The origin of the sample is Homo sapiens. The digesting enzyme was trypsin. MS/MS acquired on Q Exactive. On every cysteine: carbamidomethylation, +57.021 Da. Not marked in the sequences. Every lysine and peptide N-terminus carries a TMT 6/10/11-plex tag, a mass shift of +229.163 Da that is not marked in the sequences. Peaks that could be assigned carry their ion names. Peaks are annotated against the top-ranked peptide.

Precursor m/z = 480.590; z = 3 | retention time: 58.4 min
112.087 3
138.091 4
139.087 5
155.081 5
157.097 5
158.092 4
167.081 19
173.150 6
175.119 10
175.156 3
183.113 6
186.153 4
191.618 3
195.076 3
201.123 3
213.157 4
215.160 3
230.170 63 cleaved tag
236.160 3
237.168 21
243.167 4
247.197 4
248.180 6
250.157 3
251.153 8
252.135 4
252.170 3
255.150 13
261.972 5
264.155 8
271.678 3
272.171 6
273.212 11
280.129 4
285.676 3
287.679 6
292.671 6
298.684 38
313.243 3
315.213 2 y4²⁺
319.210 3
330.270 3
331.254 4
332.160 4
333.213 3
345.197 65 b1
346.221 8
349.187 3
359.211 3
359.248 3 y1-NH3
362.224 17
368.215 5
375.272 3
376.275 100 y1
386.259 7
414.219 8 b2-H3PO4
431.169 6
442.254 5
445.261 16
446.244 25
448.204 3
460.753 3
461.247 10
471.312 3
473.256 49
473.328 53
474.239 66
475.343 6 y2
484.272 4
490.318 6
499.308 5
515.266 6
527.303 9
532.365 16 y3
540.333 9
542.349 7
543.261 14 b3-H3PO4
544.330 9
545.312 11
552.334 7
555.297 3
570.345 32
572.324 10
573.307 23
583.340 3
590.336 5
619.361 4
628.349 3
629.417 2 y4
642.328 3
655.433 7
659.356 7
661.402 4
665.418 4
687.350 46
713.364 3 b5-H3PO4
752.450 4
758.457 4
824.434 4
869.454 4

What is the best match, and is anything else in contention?
DS[+79.9663]ELGPGVK
Posterior probability: 0.98